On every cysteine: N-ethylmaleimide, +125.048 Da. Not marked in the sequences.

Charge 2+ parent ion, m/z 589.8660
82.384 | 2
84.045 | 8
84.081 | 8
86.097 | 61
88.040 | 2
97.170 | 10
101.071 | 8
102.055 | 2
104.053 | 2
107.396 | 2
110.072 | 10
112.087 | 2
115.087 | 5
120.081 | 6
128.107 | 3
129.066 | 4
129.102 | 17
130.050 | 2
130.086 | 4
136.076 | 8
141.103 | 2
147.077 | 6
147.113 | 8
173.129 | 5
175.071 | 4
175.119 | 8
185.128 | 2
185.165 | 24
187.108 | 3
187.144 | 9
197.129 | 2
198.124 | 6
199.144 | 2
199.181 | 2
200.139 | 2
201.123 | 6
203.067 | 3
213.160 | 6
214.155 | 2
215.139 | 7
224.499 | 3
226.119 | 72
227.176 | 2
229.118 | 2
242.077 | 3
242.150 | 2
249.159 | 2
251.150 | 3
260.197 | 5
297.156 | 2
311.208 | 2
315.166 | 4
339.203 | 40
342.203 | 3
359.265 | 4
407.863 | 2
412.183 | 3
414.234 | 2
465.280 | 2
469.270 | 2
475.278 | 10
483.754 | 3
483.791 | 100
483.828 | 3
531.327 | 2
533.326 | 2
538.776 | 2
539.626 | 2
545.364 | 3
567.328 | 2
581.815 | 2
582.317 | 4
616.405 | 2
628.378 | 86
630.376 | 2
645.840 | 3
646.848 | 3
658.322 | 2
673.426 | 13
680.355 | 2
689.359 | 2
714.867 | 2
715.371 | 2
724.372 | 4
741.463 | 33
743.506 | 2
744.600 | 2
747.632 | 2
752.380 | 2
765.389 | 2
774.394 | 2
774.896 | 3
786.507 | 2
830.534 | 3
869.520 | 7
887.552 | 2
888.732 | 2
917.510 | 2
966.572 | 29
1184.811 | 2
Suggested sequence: LVPQIPSVAVR
Confidence: 99%
PTMs: none
Calculated mass: 1177.7183 Da
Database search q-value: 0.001
Precursor neutral mass: 1177.717 Da
Order taken from the database: S7-V10
Annotated peaks: {"84.045": "imm Q-NH3", "86.097": "imm L/I", "101.071": "imm Q", "112.087": "imm R-NH3", "175.119": "y1", "185.165": "a2", "187.108": "int. SV", "197.129": "int. VP", "198.124": "int. PQ-CO", "213.160": "b2", "214.155": "int. QI-CO", "226.119": "int. PQ", "242.150": "int. QI", "339.203": "int. PQI", "475.278": "y9-NH3++", "483.791": "y9++", "531.327": "y5", "533.326": "y10++", "628.378": "y6", "741.463": "y7", "869.520": "y8", "966.572": "y9"}
Another precursor seems to contribute: TLLHSLRDPEQSSTIGASVVLK (4+, m/z 588.58): y1 147.113, b2 215.139, y2 260.197, y3 359.265, b4 465.280, y5 545.364, y6 616.405, y7 673.426, y8 786.507, y9 887.552

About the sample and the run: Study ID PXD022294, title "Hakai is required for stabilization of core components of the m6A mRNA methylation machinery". Organism(s): Drosophila melanogaster. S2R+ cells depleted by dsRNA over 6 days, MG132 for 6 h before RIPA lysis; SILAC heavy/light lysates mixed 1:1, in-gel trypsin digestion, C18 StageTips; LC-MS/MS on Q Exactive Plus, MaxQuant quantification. Recorded for this sample: strain: S2R+; material: cells; genotype: control knockdown (lacZ dsRNA). The protein sample was treated with trypsin for digestion. Which instrument and fragmentation? Q Exactive Plus and HCD.